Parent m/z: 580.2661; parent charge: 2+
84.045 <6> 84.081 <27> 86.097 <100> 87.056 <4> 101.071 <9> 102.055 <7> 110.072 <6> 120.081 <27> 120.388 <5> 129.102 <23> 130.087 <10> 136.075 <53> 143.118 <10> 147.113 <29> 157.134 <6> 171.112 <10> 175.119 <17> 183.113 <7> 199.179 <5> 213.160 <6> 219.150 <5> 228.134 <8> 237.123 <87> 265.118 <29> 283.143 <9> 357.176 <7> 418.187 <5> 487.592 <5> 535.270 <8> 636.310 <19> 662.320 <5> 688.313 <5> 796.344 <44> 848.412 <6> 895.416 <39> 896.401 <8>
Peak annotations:
y(1)	175.119
y(4)	535.270
y(5)	636.310
y(6)	796.344
y(7)	895.416
b(2)	265.118
a(2)	237.123
imm L/I	86.097
imm Y	136.075
Leading candidate: TYVC[+57.0215]TSC[+57.0215]LR
Confidence: confident, 99%
Mods: carbamidomethylation on C4 and carbamidomethylation on C7 | Molecular formula: C47H78N14O16S2 | Cleavages seen: 5 of 8

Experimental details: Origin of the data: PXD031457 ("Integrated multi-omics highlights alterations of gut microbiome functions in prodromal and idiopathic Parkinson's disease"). The sample: organism: human gut metagenome; material: feces; clinical group: idiopathic REM sleep behaviour disorder. Protein digestion was performed with trypsin. The measurements were made on Q Exactive HF.